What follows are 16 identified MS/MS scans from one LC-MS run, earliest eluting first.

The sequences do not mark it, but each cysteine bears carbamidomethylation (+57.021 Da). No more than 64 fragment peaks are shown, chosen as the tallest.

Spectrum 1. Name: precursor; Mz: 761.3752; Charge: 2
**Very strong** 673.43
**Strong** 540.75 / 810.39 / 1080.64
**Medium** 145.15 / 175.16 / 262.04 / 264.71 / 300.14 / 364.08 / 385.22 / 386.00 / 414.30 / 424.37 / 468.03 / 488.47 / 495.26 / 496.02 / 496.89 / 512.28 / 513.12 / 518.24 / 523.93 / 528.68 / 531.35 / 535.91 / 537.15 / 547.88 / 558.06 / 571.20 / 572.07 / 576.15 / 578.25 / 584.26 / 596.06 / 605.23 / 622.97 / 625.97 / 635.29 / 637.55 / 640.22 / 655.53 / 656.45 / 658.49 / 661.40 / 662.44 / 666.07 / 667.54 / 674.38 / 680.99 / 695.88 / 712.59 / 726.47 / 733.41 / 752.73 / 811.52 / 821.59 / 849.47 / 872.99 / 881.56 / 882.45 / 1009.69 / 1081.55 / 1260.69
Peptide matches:
1. AEAGLAQAHPGQESR - 99%
Annotation: 175.16 y1, 262.04 y2, 414.30 a5, 424.37 b5-H2O, 495.26 b6-H2O, 625.97 y12^2+, 656.45 y6-NH3, 661.40 y13^2+, 673.43 y6, 674.38 y6 13C, 712.59 b8, 752.73 prec-H2O^2+, 810.39 y7, 811.52 y7 13C, 849.47 b9, 881.56 y8, 882.45 y8 13C, 1009.69 y9, 1080.64 y10, 1081.55 y10 13C, 1260.69 b13

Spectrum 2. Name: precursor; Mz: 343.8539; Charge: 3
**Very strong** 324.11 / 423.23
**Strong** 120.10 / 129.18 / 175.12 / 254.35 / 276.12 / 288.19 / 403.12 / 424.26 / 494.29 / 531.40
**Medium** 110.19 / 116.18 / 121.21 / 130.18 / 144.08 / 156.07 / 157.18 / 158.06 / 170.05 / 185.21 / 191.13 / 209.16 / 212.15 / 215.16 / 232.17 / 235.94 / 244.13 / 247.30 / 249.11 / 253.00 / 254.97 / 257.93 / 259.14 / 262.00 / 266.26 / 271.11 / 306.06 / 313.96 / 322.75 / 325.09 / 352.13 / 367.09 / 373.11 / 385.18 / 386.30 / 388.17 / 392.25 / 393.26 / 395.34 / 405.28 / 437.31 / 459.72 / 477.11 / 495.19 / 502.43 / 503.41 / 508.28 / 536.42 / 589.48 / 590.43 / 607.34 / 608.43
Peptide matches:
1. ADHVIAFTR - 99%
Annotation: 110.19 imm. H, 120.10 imm. F, 158.06 y1-NH3, 175.12 y1, 259.14 y2-NH3, 276.12 y2, 324.11 b3, 423.23 y3 or b4, 494.29 y4, 495.19 y4 13C, 607.34 y5 or b6

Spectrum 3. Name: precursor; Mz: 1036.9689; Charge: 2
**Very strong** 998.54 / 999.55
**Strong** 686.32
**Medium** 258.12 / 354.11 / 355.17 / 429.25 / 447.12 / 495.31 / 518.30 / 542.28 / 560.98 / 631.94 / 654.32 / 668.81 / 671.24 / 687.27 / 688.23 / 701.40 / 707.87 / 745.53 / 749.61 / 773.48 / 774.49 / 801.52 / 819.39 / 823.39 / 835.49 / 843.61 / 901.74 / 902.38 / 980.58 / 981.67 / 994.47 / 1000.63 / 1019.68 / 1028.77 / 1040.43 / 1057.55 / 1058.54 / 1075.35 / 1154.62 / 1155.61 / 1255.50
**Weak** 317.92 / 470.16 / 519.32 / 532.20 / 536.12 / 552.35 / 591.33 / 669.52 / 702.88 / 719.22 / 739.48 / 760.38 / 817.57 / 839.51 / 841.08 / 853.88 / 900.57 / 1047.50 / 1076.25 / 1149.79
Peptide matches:
1. AGEMGGGSGNTGVPGASPAAEGNK - 90%
Annotation: 258.12 b3, 429.25 y4-H2O, 447.12 y4, 518.30 y5, 532.20 a7, 542.28 b7-H2O, 686.32 y7 or b9-H2O, 773.48 y8, 801.52 b10-NH3, 902.38 b11-NH3, 980.58 y11-H2O, 998.54 y11, 999.55 y11 13C, 1028.77 prec-NH3^2+, 1057.55 b13-H2O, 1075.35 b13, 1076.25 b13 13C, 1155.61 b14-NH3, 1255.50 y14

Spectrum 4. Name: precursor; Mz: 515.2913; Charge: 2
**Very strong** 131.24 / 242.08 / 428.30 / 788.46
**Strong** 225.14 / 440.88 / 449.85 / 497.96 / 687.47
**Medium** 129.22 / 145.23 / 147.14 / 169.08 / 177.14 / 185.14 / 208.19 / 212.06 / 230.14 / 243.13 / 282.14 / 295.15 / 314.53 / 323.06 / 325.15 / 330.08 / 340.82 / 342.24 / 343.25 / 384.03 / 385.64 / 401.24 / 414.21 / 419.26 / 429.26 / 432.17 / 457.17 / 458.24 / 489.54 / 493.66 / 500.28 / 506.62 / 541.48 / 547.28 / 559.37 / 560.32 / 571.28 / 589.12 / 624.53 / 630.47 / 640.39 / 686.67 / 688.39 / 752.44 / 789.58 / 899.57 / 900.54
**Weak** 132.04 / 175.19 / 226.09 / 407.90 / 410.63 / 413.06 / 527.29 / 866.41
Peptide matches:
1. LQTGAMPALK - 99%
Annotation: 129.22 y1-H2O, 147.14 y1, 225.14 b2-NH3, 242.08 b2, 325.15 b3-H2O, 343.25 b3, 428.30 y4, 429.26 y4 13C, 506.62 prec-H2O^2+, 559.37 y5, 560.32 y5 13C, 630.47 y6, 687.47 y7, 688.39 y7 13C, 752.44 b8-H2O, 788.46 y8, 789.58 y8 13C, 866.41 b9-NH3, 899.57 y9-NH3

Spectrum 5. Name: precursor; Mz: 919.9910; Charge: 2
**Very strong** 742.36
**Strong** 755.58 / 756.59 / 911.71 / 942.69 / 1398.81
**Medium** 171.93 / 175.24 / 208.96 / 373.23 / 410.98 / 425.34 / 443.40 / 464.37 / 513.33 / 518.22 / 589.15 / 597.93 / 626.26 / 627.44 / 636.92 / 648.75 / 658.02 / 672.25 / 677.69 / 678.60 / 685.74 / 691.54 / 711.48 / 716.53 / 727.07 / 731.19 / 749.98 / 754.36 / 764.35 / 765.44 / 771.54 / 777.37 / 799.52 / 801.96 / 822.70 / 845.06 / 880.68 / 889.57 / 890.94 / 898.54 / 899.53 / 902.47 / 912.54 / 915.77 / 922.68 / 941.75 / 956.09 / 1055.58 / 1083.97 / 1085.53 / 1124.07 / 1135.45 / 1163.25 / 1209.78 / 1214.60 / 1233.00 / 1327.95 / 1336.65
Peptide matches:
1. AVADRLEGETLGNAPVAR - 90%
Annotation: 175.24 y1, 425.34 y4-NH3, 513.33 y5 or b5, 626.26 b6, 627.44 y6, 742.36 y14^2+, 755.58 b7, 799.52 y15^2+, 898.54 y9

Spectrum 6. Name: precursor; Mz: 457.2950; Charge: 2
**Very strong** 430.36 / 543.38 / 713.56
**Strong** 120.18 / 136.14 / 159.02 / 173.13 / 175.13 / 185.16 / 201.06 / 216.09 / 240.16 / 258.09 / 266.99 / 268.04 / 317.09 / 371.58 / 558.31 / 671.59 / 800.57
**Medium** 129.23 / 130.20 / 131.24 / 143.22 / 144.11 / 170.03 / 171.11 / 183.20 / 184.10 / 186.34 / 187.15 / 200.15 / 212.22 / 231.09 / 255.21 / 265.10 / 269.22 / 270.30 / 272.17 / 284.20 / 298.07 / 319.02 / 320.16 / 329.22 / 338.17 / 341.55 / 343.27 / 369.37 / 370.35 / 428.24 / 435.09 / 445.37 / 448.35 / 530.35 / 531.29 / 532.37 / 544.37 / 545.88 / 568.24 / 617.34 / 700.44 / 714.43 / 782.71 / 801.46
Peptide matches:
1. LSGLLIAAR - 99%
Annotation: 173.13 a2, 175.13 y1, 183.20 b2-H2O, 201.06 b2, 216.09 y4^2+, 240.16 b3-H2O, 258.09 b3, 317.09 y3, 430.36 y4, 448.35 prec-H2O^2+, 543.38 y5, 544.37 y5 13C, 713.56 y7, 714.43 y7 13C, 800.57 y8, 801.46 y8 13C

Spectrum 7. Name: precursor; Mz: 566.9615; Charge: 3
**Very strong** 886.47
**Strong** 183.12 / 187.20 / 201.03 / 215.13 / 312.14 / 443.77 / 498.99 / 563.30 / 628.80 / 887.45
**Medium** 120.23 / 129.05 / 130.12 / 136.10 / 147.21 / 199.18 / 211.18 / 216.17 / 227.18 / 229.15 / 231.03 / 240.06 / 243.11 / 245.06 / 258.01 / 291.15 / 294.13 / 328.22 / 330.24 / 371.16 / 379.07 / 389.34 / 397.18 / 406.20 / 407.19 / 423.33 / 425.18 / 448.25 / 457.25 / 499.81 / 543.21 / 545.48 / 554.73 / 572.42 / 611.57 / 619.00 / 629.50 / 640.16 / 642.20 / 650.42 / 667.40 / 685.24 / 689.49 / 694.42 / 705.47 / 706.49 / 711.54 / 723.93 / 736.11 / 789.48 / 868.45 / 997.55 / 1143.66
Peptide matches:
1. EVTLLEQPFVHDGSK - 99%
Annotation: 120.23 imm. F, 129.05 y1-H2O, 147.21 y1, 201.03 a2, 211.18 b2-H2O, 229.15 b2, 291.15 y3, 312.14 b3-H2O, 330.24 b3, 389.34 y4-NH3, 406.20 y4, 407.19 b7^2+, 425.18 b4-H2O, 443.77 y8^2+, 457.25 y12^3+, 498.99 y9-H2O^2+, 543.21 y5, 572.42 y10^2+, 628.80 y11^2+, 642.20 y6, 667.40 b6-H2O, 685.24 b6 or y12^2+, 736.11 y13^2+, 789.48 y7, 886.47 y8, 887.45 y8 13C, 1143.66 y10

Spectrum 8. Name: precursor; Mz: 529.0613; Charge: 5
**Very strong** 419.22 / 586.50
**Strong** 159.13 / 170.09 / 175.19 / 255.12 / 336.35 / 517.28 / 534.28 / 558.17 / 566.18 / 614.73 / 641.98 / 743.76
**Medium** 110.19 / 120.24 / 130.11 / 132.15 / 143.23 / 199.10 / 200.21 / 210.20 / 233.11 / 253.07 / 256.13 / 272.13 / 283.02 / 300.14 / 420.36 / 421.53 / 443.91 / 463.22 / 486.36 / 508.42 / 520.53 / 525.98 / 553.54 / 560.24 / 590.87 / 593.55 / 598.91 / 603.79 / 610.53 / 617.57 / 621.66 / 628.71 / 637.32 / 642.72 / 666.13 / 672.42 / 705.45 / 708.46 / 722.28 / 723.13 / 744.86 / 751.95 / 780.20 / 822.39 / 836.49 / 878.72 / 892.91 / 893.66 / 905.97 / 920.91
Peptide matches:
1. WLIDSRDENTGERLDGLHDPFR - 99%
Annotation: 110.19 imm. H, 120.24 imm. F, 159.13 imm. W, 175.19 y1, 272.13 a2, 300.14 b2, 336.35 y5^2+, 419.22 y3, 420.36 y3 13C, 443.91 b7^2+, 508.42 b8^2+, 517.28 y4-NH3, 534.28 y4, 743.76 y19^3+, 878.72 y15^2+

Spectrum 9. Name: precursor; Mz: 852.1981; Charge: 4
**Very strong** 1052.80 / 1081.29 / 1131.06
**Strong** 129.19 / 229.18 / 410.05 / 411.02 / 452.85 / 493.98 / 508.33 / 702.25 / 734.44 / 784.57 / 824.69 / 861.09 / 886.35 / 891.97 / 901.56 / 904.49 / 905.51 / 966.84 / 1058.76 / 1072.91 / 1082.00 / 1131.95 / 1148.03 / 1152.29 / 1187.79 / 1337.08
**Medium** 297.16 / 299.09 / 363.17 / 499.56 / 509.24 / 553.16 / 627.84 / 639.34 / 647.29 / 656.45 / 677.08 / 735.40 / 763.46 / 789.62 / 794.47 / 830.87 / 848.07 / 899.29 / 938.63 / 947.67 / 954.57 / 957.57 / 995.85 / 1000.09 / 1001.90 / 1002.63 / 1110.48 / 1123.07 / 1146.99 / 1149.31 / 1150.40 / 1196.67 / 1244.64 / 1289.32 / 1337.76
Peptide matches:
1. SGAGHPGAVPSPMVGTAYLRPSPDAKPFIEIGTK - 90%
Annotation: 129.19 y1-H2O, 410.05 b5, 452.85 y8^2+, 508.33 b12^2+, 734.44 b9, 735.40 b9 13C, 848.07 prec-H2O^4+, 904.49 y8, 966.84 y17^2+, 1001.90 y18^2+, 1052.80 y19^2+, 1081.29 y20^2+, 1131.06 y21^2+, 1152.29 b24^2+, 1187.79 b25^2+, 1244.64 y23^2+, 1337.08 y25^2+

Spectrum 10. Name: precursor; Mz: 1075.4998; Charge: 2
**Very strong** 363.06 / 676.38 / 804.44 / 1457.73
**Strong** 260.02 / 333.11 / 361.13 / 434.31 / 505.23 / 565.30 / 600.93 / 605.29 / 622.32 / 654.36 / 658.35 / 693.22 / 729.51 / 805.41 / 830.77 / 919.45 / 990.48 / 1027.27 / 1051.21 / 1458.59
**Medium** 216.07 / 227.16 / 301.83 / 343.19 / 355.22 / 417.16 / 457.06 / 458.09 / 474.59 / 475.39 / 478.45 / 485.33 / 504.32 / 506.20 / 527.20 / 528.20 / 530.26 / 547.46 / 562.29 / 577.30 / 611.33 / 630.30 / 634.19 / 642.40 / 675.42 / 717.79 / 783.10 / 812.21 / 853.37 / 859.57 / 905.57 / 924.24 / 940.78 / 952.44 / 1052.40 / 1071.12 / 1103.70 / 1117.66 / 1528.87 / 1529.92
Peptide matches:
1. MQTNFAPEQLADPAMAASEK - 99%
Annotation: 260.02 b2, 333.11 a3, 343.19 b3-H2O, 361.13 b3, 363.06 y3, 417.16 y4-NH3, 434.31 y4, 505.23 y5, 605.29 b5-NH3, 622.32 b5, 675.42 b6-H2O, 676.38 b6-NH3, 693.22 b6, 729.51 y14^2+, 804.44 y8, 805.41 y8 13C, 919.45 y9 or b8, 990.48 y10, 1103.70 y11, 1457.73 y14, 1458.59 y14 13C, 1528.87 y15, 1529.92 y15 13C

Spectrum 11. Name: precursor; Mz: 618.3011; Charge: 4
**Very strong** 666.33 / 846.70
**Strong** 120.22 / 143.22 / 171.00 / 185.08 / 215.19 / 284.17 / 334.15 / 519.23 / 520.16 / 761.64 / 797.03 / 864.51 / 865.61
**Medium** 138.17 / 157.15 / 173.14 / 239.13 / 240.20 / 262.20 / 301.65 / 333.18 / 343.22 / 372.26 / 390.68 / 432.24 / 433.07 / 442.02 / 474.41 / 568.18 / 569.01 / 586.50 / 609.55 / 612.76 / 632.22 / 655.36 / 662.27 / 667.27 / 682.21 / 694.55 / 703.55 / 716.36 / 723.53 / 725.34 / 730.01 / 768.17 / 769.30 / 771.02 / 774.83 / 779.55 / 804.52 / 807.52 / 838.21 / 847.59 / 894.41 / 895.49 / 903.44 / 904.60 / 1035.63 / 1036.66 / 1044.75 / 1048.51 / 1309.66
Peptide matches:
1. VALVDFDVHHGNGSQDIFWADK - 99%
Annotation: 120.22 imm. F, 171.00 b2, 262.20 y2, 284.17 b3, 333.18 y3, 519.23 y4, 609.55 y16^3+, 666.33 y5, 667.27 y5 13C, 725.34 b14^2+, 846.70 b16^2+, 894.41 y7, 895.49 y7 13C, 1035.63 y18-H2O^2+, 1044.75 y18^2+

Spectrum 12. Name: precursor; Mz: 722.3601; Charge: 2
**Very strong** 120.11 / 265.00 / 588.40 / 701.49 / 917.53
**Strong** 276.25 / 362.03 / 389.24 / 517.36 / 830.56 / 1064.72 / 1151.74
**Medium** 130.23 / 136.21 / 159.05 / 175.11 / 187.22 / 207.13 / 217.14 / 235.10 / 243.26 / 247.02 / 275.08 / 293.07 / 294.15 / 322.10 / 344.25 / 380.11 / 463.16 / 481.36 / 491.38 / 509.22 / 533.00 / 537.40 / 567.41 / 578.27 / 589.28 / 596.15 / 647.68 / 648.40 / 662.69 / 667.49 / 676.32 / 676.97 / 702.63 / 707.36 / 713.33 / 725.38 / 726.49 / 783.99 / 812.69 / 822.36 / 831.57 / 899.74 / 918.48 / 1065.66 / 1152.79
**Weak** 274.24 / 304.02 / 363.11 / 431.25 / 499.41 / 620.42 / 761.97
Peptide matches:
1. EYSFSEIAQLTR - 99%
Annotation: 120.11 imm. F, 136.21 imm. Y, 175.11 y1, 275.08 b2-H2O, 276.25 y2, 293.07 b2, 380.11 b3, 389.24 y3, 509.22 b4-H2O, 517.36 y4, 533.00 y9^2+, 567.41 y10-H2O^2+, 588.40 y5, 589.28 y5 13C, 596.15 b5-H2O, 701.49 y6, 702.63 y6 13C, 713.33 prec-H2O^2+, 725.38 b6-H2O, 830.56 y7, 831.57 y7 13C, 917.53 y8, 918.48 y8 13C, 1064.72 y9, 1065.66 y9 13C, 1151.74 y10, 1152.79 y10 13C

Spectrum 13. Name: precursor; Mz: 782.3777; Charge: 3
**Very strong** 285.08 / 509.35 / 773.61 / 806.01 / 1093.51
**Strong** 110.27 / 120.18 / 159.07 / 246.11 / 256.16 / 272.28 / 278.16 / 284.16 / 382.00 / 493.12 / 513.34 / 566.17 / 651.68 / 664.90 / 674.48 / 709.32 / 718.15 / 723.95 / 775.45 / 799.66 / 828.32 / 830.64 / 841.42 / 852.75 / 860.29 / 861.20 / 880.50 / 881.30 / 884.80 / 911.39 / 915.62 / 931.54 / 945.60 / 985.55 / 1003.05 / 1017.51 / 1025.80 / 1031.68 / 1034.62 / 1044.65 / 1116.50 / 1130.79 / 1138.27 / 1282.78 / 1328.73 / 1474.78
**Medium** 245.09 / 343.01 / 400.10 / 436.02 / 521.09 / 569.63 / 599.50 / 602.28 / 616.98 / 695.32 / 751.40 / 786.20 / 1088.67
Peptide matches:
1. HFDVQMIGGMVLHESGISEMK - 99%
Annotation: 110.27 imm. H, 120.18 imm. F, 278.16 y2, 285.08 b2, 400.10 b3, 509.35 y9^2+, 566.17 y10^2+, 599.50 b11-H2O^2+, 664.90 b12^2+, 709.32 y13^2+, 751.40 y7, 841.42 b15^2+, 860.29 y16^2+, 880.50 y8, 911.39 b8-NH3, 985.55 b9, 1017.51 y9, 1034.62 b19^2+, 1116.50 b10, 1130.79 y10, 1328.73 b12, 1474.78 y14

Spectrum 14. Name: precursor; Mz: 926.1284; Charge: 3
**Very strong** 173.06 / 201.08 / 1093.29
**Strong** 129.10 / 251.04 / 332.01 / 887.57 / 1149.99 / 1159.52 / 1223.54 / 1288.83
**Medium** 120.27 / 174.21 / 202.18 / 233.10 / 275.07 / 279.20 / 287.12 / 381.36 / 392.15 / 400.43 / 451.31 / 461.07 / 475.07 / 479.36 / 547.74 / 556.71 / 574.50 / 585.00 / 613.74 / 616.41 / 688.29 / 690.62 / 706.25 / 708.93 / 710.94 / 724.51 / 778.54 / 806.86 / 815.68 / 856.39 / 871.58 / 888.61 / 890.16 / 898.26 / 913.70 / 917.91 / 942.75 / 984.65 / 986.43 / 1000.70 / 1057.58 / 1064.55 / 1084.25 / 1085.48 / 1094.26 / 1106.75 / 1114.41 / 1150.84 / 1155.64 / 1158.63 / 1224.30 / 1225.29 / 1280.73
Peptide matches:
1. TVMFLGEQIEDQKVTAVYFNQGMK - 90%
Annotation: 120.27 imm. F, 129.10 y1-H2O, 173.06 a2, 201.08 b2, 451.31 a4, 479.36 b4, 724.51 y6, 778.54 b7, 887.57 y7, 888.61 y7 13C, 986.43 y8, 1057.58 y9, 1064.55 y18^2+, 1093.29 y19^2+, 1149.99 y20^2+, 1158.63 y10, 1223.54 y21^2+, 1288.83 y22^2+

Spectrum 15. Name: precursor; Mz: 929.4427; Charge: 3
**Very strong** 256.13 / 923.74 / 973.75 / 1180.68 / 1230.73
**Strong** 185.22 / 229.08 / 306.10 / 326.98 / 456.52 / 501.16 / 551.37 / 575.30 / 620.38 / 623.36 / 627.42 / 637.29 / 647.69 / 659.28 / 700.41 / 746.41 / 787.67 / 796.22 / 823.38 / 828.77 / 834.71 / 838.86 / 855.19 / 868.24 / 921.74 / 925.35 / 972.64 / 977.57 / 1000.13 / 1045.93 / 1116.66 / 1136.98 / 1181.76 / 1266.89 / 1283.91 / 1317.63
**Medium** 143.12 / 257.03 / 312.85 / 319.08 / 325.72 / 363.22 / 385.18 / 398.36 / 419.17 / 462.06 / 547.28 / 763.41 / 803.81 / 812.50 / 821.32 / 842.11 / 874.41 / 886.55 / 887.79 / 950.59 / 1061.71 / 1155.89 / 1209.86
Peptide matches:
1. LAAAVEFMHTATLLHDDVVDESDMR - 90%
Annotation: 185.22 b2, 256.13 b3, 306.10 y2, 398.36 a5, 637.29 y5, 659.28 y11^2+, 763.41 y13-H2O^2+, 803.81 b15^2+, 868.24 y23^3+, 923.74 prec-H2O^3+, 950.59 y8, 977.57 y17^2+, 1116.66 y19^2+, 1180.68 y10, 1181.76 y10 13C, 1230.73 y21^2+, 1317.63 y11

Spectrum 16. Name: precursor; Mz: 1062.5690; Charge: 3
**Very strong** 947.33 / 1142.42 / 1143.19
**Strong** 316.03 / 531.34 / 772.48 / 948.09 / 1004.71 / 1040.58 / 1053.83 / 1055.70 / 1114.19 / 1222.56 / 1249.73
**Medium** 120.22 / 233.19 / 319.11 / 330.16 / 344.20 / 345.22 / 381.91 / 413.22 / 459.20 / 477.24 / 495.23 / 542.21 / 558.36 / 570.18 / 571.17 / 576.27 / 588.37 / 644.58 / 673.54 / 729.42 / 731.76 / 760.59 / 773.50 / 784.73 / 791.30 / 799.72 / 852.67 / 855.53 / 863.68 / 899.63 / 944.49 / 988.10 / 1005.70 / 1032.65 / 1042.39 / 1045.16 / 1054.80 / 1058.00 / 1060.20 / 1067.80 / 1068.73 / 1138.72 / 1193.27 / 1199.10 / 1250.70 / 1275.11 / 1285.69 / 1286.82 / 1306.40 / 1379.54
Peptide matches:
1. FLSEVLTLGFADPAGAVVLFAPDKPVPDGSR - 90%
Annotation: 233.19 a2, 316.03 y6^2+, 319.11 y3, 330.16 b3-H2O, 459.20 b4-H2O, 477.24 b4, 531.34 y5, 558.36 b5-H2O, 576.27 b5, 772.48 b7-H2O, 773.50 b7-H2O 13C, 855.53 y8, 947.33 y19^2+, 1004.71 y20^2+, 1060.20 b21^2+, 1067.80 y10, 1138.72 y11, 1142.42 y23^2+, 1199.10 y24^2+, 1285.69 y12, 1286.82 y12 13C

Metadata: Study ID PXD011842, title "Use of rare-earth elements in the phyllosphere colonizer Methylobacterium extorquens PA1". Species of origin: Methylorubrum extorquens PA1. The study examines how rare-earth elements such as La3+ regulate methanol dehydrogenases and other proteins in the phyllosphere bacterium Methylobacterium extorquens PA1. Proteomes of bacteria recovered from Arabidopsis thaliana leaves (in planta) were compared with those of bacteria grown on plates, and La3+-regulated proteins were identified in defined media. Recorded for this sample: strain: PA1; material: bacterial cells. Peptides were produced with trypsin as the protease. Fragmentation: HCD; instrument: Orbitrap Fusion. Expect fragment mass errors of up to 0.5 m/z.